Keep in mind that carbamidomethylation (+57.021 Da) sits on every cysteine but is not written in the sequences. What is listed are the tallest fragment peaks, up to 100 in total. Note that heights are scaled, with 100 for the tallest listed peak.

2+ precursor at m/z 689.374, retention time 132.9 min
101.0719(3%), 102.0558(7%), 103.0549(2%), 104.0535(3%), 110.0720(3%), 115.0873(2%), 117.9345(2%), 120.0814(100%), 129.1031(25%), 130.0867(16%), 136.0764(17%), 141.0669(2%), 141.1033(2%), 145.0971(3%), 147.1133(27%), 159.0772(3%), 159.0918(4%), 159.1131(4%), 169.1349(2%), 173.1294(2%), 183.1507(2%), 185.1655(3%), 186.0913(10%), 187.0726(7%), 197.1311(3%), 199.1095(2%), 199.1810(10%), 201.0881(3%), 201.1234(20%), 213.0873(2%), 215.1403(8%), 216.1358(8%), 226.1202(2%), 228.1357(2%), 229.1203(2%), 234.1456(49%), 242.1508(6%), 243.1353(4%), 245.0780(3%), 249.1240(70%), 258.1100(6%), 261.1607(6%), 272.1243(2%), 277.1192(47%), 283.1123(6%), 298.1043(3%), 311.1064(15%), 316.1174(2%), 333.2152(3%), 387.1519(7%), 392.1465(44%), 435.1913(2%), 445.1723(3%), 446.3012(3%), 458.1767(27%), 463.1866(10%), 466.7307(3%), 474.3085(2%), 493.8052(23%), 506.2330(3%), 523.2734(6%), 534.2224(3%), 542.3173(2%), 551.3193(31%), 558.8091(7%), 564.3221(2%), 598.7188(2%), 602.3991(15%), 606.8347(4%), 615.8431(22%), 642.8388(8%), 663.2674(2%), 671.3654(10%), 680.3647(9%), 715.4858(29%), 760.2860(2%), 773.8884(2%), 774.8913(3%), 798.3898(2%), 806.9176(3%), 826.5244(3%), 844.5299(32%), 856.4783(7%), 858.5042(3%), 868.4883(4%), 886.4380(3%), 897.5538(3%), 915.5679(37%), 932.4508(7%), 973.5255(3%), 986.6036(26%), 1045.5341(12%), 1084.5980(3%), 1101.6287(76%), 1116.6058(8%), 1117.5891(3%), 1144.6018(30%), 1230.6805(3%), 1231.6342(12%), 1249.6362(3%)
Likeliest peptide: FEDAAEIRLVSK
How sure: 0.99
Modified residues: none | Chemical formula: C61H100N16O20 | Calculated mass: 1376.7300 Da | Share of listed intensity explained: 78% | Protein: Nucleolin (NCL, P19338) | Location: 413-424 | Observed mass: 1376.733 Da | Order taken from the database: none
Peak annotations:
mz,ion
102.06,immonium E
120.08,immonium F
129.10,y1-H2O
130.09,y1-NH3
147.11,y1
159.08,int DA-CO
187.07,int DA
201.09,int AE
215.14,int EI-CO
216.14,y2-H2O
234.15,y2
243.14,int EI
245.08,int ED
249.12,a2
258.11,int DAA
272.12,int AAE
277.12,b2
298.10,int EDA-H2O
316.12,int EDA
333.22,y3
387.15,int EDAA
392.15,b3
435.19,a4
445.17,b4-H2O
446.30,y4
463.19,b4
466.73,b8 2+
493.81,y9 2+
523.27,b9 2+
534.22,b5
542.32,y10-H2O 2+
551.32,y10 2+
602.40,y5
606.83,y11-H2O 2+
615.84,y11 2+
663.27,b6
680.36,precursor-H2O 2+
715.49,y6
826.52,y7-H2O
844.53,y7
897.55,y8-H2O
915.57,y8
932.45,b8
986.60,y9
1045.53,b9
1084.60,y10-NH3
1101.63,y10
1116.61,a10
1144.60,b10
1230.68,y11
1231.63,b11

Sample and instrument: Origin (species): Homo sapiens. Fragmentation by HCD.